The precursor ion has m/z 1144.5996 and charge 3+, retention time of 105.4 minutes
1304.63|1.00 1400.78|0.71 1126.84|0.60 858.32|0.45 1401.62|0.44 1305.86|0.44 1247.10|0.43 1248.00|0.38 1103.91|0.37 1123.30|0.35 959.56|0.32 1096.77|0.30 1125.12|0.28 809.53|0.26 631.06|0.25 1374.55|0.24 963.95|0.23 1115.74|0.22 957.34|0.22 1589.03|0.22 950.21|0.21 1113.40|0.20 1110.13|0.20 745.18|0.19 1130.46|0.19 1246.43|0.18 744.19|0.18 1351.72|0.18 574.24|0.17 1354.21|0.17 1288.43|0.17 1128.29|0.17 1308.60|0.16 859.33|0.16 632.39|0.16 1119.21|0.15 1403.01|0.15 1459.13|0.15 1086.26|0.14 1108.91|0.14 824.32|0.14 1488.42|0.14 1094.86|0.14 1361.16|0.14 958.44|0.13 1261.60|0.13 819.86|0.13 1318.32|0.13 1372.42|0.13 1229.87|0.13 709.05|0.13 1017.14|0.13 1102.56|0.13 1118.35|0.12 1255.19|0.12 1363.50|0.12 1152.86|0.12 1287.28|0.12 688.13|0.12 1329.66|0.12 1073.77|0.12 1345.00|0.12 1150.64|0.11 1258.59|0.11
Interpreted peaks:
y5: 574.24
y6: 631.06
y7: 744.19
y8: 858.32
y9: 957.34
y13: 1374.55
y19++: 959.56
b10: 1102.56
b12: 1329.66
b25++: 1287.28
b27++ or b13: 1400.78
y8 iso1: 859.33
y9 iso1: 958.44
Candidate: LTPFTVSENLNLALNSASAIGC[Carbamidomethyl]TVVNIGAQDLK isolated at M+1
Match probability: 30%
Runners-up: LTPFTVSENLNLALNSASAIGC[Carbamidomethyl]TVVN[Deamidated]IGAQDLK - 25%; LTPFTVSENLNLALN[Deamidated]SASAIGC[Carbamidomethyl]TVVNIGAQDLK - 15%; another sequence or form - 30%
Precursor neutral mass: 3430.777 Da (M+1 peak)

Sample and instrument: Enzymatic digestion was performed using trypsin. The fragmentation method was CID. MS2 resolution: low (0.5 m/z tolerance).